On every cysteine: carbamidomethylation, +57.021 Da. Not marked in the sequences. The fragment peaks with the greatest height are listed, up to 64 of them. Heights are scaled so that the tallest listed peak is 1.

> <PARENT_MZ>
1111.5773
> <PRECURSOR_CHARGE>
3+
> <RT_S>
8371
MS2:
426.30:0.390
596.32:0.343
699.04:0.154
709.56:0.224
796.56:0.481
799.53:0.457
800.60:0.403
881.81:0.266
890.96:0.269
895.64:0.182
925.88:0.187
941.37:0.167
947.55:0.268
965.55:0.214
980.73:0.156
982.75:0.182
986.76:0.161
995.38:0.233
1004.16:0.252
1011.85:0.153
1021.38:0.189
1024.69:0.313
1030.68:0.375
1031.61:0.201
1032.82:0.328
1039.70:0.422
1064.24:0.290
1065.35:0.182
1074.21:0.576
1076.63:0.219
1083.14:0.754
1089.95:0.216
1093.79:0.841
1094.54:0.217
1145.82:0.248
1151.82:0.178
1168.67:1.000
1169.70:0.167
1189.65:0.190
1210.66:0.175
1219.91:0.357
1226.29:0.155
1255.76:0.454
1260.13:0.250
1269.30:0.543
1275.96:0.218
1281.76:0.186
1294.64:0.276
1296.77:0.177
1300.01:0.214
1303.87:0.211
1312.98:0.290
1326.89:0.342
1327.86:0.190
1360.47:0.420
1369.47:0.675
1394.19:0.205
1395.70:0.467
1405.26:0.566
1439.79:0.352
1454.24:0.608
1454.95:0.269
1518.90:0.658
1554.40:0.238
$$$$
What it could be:
1) K[Label:13C(6)15N(2)]GAYTVYGSEETPEFLLLASGSEVSLAVEAAK[Label:13C(6)15N(2)] (prob. 0.90)
Molecular formula: C137[13C]12H234N30[15N]4O51
Error: +1.6 ppm
Intensity explained: 57%
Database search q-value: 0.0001
Protein match: Transketolase (tkt, P66962)
Position in protein: 538-569
Protein's organism: Staphylococcus aureus
Order taken from the database: K1-T12, P13-L16, G21-S22, A27-V28, A31-K32
Annotation: [(1168.67, "y12"), (1083.14, "b20(2+)"), (1369.47, "b26(2+)"), (1518.90, "b29(2+)"), (1454.24, "b28(2+)"), (1074.21, "b20-H2O(2+)"), (1269.30, "b24(2+)"), (796.56, "y8"), (1255.76, "y13"), (1039.70, "b19(2+)"), (1360.47, "b26-H2O(2+)"), (426.30, "y4"), (1030.68, "b19-H2O(2+)"), (1219.91, "b23(2+)"), (1439.79, "y15"), (596.32, "y6"), (1326.89, "y14"), (1024.69, "y10"), (1312.98, "b25(2+)"), (1294.64, "b12"), (890.96, "b16(2+)"), (947.55, "b17(2+)"), (1004.16, "b18(2+)"), (1554.40, "b30(2+)"), (709.56, "y7"), (1303.87, "b25-H2O(2+)"), (1327.86, "y14+i"), (895.64, "y9"), (1210.66, "b23-H2O(2+)"), (1169.70, "y12+i")]

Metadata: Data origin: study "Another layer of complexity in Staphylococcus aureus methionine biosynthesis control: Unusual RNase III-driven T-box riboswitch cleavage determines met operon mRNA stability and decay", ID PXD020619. The sample was taken from Staphylococcus aureus subsp. aureus str. Newman. The protease here was trypsin. Fragmentation method: CID. Low-resolution MS/MS; allow 0.5 m/z on fragment masses.